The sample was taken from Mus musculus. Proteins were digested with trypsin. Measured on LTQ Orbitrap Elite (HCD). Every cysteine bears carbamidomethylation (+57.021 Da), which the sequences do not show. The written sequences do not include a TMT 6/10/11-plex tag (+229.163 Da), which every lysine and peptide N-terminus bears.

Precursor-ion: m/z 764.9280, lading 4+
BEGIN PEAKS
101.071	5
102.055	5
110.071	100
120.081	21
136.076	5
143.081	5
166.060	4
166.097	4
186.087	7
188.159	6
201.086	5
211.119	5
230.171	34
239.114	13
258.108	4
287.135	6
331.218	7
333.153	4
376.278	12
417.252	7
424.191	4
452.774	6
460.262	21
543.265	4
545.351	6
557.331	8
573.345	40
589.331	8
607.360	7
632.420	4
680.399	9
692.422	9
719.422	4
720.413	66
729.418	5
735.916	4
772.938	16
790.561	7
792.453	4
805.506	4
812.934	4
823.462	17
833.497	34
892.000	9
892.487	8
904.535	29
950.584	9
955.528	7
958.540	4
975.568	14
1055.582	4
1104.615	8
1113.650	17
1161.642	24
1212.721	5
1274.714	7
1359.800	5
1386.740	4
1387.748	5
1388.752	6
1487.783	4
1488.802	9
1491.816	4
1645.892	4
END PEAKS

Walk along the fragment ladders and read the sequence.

Since the precursor at m/z 764.9280 has charge 4+, its neutral mass is 3055.683 Da.

y series, C-terminal residue first, counted from water plus a proton (19.018):
y1 376.278: +357.260 = K(+229.16)
y3 790.561: +414.283 = maybe G + K(+229.16); order not shown
y4 950.584: +160.023 = C(+57.02)
y5 1113.650: +163.066 = Y
y6 1212.721: +99.071 = V
y7 1359.800: +147.079 = F
Going from the last y ion to the whole peptide (MH+): 1696.89 = an unread stretch

b ladder as read from the N-terminus, with a proton (1.007) as the base:
b1 331.218: +330.211 = T with the terminal +229.16
b2 460.262: +129.044 = E
b3 573.345: +113.083 = L/I
b4 720.413: +147.068 = F
b5 833.497: +113.084 = L/I
b6 904.535: +71.038 = A
b7 975.568: +71.033 = A
b8 1104.615: +129.047 = E
b9 1161.642: +57.027 = G
b10 1274.714: +113.072 = L/I

Joining the ladders at b 1274.714 and y 1359.800: 423.18 = an unread stretch

Putting the steps together: TELFLAAEGL(423.18 Da)FVYC(414.283 Da)K. This is not a full sequence. L stands for leucine or isoleucine, which have the same mass.

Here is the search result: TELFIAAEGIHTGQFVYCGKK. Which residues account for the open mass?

Gap 423.18 -> HTGQ (423.187)
Gap 414.283 -> GK[+229.1629] (414.279)
Calculated mass 3055.677 Da; observed 3055.683 Da.

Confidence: 99%
Peak labels:
m/z 376.28: y1 +K
m/z 790.56: y3 +GK
m/z 950.58: y4 +C
m/z 1113.65: y5 +Y
m/z 557.33: y5(2+)
m/z 1212.72: y6 +V
m/z 1359.80: y7 +F
m/z 680.40: y7(2+)
m/z 772.94: y9(2+) +GQ
m/z 823.46: y10(2+) +T
m/z 892.00: y11(2+) +H
m/z 331.22: b1 +T
m/z 460.26: b2 +E
m/z 573.35: b3 +L
m/z 720.41: b4 +F
m/z 833.50: b5 +I
m/z 904.54: b6 +A
m/z 975.57: b7 +A
m/z 1104.62: b8 +E
m/z 1161.64: b9 +G
m/z 1274.71: b10 +I
m/z 735.92: y8-NH3(2+)
m/z 545.35: a3
m/z 692.42: a4
m/z 805.51: a5
m/z 143.08: int(AA)
m/z 186.09: int(GQ)
m/z 201.09: int(AE)
m/z 211.12: int(HT-CO)
m/z 239.11: int(HT)
m/z 258.11: int(AEG)
m/z 287.14: int(TGQ)
m/z 333.15: int(GQF)
m/z 101.07: Imm-Q
m/z 102.06: Imm-E
m/z 110.07: Imm-H
m/z 120.08: Imm-F
m/z 136.08: Imm-Y
m/z 230.17: intact tag